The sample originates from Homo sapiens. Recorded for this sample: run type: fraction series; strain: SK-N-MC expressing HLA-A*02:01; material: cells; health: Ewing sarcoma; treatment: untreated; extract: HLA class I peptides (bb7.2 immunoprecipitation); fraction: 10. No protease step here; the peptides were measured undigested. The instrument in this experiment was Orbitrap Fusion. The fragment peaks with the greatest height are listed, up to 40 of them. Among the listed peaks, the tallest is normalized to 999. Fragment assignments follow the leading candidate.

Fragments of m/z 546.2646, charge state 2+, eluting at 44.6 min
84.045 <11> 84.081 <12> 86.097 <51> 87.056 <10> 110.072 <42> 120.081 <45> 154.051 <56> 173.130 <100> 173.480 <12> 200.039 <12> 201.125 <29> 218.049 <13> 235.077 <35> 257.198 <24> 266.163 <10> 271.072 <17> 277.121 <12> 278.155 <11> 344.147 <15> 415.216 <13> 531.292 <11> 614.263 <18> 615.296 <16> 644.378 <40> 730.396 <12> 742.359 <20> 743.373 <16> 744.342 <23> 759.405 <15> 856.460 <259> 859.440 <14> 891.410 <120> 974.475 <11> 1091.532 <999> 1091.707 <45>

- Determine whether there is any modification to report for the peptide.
  None.

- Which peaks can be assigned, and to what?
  [(278.155, "y2 +KM"), (415.216, "y3 +H"), (615.296, "y5 +EA"), (744.342, "y6 +E"), (891.410, "y7 +F"), (201.125, "b2 +SL"), (173.130, "a2"), (1091.532, "prec"), (84.045, "Imm-E-18"), (84.081, "Imm-K-17"), (86.097, "Imm-L/I"), (110.072, "Imm-H"), (120.081, "Imm-F")]

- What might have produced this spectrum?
    SLFEEAHKM: 99%